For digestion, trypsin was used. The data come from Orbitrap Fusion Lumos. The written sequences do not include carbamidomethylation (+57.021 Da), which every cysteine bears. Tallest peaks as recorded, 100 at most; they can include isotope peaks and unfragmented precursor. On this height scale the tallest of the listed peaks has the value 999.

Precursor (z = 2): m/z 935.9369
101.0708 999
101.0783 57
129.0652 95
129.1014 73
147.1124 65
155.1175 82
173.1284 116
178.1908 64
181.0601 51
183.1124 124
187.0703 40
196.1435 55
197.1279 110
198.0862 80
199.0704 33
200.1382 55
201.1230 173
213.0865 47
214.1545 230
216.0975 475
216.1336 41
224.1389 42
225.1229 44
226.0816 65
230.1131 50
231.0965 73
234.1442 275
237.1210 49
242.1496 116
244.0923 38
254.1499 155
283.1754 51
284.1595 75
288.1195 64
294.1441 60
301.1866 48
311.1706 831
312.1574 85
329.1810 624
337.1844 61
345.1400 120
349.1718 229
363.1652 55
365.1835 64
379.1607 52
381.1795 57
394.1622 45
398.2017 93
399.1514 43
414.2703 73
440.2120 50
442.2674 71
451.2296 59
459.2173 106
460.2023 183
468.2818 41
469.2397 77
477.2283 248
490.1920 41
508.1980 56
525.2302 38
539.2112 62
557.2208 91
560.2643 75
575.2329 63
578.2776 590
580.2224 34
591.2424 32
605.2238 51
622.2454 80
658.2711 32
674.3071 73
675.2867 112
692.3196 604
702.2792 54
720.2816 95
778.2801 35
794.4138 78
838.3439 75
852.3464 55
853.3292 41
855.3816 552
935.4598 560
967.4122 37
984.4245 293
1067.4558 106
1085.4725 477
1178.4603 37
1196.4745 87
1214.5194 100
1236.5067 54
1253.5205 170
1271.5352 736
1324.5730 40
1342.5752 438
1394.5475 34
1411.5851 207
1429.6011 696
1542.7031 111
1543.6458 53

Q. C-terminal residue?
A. K (lysine).

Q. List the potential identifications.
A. LSQISAGETEYNTQDSK (prob. 99%)

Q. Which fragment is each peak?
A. 101.0708 imm(Q) | 129.0652 int AG | 129.1014 y1-18 | 147.1124 y1 | 173.1284 a2 | 183.1124 b2-18 | 187.0703 int GE | 198.0862 int SQ-18 | 201.1230 b2 | 213.0865 int ET-18 | 214.1545 int QI-28 | 216.0975 int SQ | 216.1336 y2-18 | 230.1131 int TQ | 231.0965 int ET | 234.1442 y2 | 242.1496 int QI | 244.0923 int QD | 288.1195 int GET | 301.1866 a3 | 311.1706 b3-18 | 312.1574 b3-17 | 329.1810 b3 | 345.1400 int TQD | 349.1718 y3 | 379.1607 int YNT | 394.1622 int TEY | 414.2703 a4 | 442.2674 b4 | 459.2173 y4-18 | 460.2023 y4-17 | 477.2283 y4 | 560.2643 y5-18 | 578.2776 y5 | 674.3071 y6-18 | 675.2867 y6-17 | 692.3196 y6 | 855.3816 y7 | 984.4245 y8 | 1067.4558 y9-18 | 1085.4725 y9 | 1214.5194 y10 | 1253.5205 y11-18 | 1271.5352 y11 | 1324.5730 y12-18 | 1342.5752 y12 | 1411.5851 y13-18 | 1429.6011 y13

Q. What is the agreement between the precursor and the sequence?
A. The m/z should be 935.9369 in theory, so the error is 0.0 ppm.

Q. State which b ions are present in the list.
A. b2, b3 and b4.

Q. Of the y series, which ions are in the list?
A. y1, y2, y3, y4, y5, y6, y7, y8, y9, y10, y11, y12 and y13.

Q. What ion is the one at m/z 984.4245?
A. m/z 984.4245 is identified as y8, representing the last 8 residues (EYNTQDSK), charge 1+.